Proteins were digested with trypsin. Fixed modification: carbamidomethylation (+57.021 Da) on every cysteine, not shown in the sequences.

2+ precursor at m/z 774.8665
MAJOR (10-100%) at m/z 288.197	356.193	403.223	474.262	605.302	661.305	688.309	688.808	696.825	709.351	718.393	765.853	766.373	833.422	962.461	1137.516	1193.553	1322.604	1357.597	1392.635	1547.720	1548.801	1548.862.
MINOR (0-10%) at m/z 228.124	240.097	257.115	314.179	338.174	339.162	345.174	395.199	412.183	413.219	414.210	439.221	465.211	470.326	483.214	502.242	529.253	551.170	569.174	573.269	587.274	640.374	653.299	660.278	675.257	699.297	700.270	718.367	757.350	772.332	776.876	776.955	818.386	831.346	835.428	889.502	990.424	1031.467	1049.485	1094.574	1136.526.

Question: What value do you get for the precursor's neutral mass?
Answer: It is 1547.718 Da, since (m/z − 1.00728) × 2 gives that value.

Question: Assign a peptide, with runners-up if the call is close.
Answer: GVAQGSSEDIMADLR (confidence 99%)

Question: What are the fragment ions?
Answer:
ion	m/z
y2	288.20
b4-NH3	339.16
b4	356.19
b5-H2O	395.20
y3	403.22
b5	413.22
y4	474.26
b6-NH3	483.21
b7	587.27
y5	605.30
y12²⁺	661.31
y13-NH3²⁺	688.31
y13-NH3²⁺ 13C	688.81
y13²⁺	696.83
b8-NH3	699.30
y6	718.39
prec-H2O²⁺	765.85
b9	831.35
y7	833.42
y8	962.46
y9-H2O	1031.47
y9	1049.49
y10	1136.53
y11	1193.55
b14-NH3	1357.60
y13	1392.64